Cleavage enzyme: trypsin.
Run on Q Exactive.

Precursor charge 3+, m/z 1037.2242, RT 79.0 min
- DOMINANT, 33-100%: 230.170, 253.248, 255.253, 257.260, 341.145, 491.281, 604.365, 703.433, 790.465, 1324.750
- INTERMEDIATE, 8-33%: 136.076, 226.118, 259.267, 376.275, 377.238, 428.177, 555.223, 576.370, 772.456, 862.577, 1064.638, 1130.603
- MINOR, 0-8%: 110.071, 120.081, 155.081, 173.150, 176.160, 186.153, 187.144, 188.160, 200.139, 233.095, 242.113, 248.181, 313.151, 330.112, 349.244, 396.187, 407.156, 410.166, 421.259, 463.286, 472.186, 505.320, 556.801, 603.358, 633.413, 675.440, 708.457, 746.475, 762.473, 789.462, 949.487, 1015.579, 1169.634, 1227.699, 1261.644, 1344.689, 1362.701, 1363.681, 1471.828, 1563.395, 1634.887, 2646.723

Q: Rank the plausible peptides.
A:
1) [TMT6plex]-FNIVSPGADMTIYFPYSDK[TMT6plex]EK[TMT6plex]	0.99

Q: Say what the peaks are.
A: imm F (120.081); imm Y (136.076); PG internal (155.081); PGA internal (226.118); whole tag (230.170); MT internal (233.095); SPG internal (242.113); SPGA internal (313.151); PGAD internal (341.145); a1 (349.244); y1 (376.275); b1 (377.238); a2 (463.286); PGADM internal (472.186); b2 (491.281); y2 (505.320); a3 (576.370); b3 (604.365); a4 (675.440); b4 (703.433); a5 (762.473); b5-H2O (772.456); b5 (790.465); y3 (862.577); PYSDK[TMT6plex]E internal (949.487); b8 (1015.579); y5 (1064.638); b9 (1130.603); y6 (1227.699); b10 (1261.644); y7 (1324.750); b11-H2O (1344.689); b11 (1362.701); y8 (1471.828); y9 (1634.887)

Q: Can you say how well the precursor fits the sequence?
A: Theoretical m/z = 1037.2223, thus error = +1.8 ppm.

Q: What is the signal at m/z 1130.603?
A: m/z: 1130.603 | Ion: b9 | Description: the first 9 residues (FNIVSPGAD), charge 1+

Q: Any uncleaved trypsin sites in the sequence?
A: 1 altogether: after K19.

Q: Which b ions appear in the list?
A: b1, b2, b3, b4, b5, b8, b9, b10 and b11.